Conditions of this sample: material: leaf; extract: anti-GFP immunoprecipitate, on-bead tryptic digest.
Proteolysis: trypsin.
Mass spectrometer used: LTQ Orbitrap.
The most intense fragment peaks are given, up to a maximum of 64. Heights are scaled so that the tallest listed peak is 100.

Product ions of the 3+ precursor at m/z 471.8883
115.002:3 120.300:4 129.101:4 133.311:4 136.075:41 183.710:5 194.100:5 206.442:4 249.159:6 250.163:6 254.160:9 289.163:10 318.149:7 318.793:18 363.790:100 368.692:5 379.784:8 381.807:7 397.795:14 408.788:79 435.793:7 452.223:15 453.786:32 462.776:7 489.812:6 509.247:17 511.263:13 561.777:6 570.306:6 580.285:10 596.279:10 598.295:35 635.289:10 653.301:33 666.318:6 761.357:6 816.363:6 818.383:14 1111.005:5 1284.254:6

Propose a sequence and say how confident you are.
RPEQSYGSGYGGR
Confidence: 0.99
Alternative assignments: none close

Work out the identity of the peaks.
136.075 immonium Y, 254.160 b2, 289.163 y3, 318.149 y7-18^2, 452.223 y4, 509.247 y5, 511.263 b4, 580.285 b5-18, 596.279 y6, 598.295 b5, 635.289 y7-18, 653.301 y7, 761.357 b6, 816.363 y8, 818.383 b7

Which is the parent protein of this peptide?
Uncharacterized protein At5g39570 (At5g39570, Q9FKA5), residues 139 to 151.

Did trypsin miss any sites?
No missed sites.

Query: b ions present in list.
b2, b4, b5, b6 and b7.

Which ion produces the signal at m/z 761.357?
The peak at m/z 761.357 belongs to b6, i.e. the first 6 residues (RPEQSY), charge 1+.